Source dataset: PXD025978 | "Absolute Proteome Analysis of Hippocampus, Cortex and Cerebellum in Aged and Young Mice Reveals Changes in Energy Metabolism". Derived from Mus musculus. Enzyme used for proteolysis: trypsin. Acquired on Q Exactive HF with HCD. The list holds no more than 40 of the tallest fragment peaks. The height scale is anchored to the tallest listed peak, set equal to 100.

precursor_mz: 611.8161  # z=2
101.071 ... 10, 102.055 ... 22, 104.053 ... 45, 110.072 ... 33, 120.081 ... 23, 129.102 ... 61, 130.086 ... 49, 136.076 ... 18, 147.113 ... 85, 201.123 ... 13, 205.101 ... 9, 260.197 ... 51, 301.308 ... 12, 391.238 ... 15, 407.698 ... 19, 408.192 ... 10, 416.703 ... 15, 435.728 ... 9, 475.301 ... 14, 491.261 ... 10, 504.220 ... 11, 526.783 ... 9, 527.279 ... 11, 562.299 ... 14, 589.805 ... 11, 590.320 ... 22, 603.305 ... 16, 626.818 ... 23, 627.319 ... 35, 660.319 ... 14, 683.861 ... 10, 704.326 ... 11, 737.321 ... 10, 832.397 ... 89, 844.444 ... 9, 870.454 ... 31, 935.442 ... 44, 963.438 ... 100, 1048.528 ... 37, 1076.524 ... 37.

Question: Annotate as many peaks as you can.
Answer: y1 at 147.113, y2 at 260.197, y3 at 391.238, b4 at 504.220, b7 at 832.397, b7++ at 416.703, b8 at 963.438, b9 at 1076.524, y1-H2O at 129.102, y1-NH3 at 130.086, b7-H2O++ at 407.698, b7-NH3++ at 408.192, a2 at 205.101, a8 at 935.442, a9 at 1048.528, precursor-NH3++ at 603.305, int LS at 201.123, imm Q at 101.071, imm M at 104.053

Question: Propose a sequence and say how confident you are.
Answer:
#1 TMRDLSQMLK (confidence 99%)

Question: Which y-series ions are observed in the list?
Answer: y1, y2 and y3.

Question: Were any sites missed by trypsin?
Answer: The sequence shows 1: after R3.

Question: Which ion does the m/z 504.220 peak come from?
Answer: Ion b4 is the peak at m/z 504.220: the first 4 residues (TMRD), charge 1+.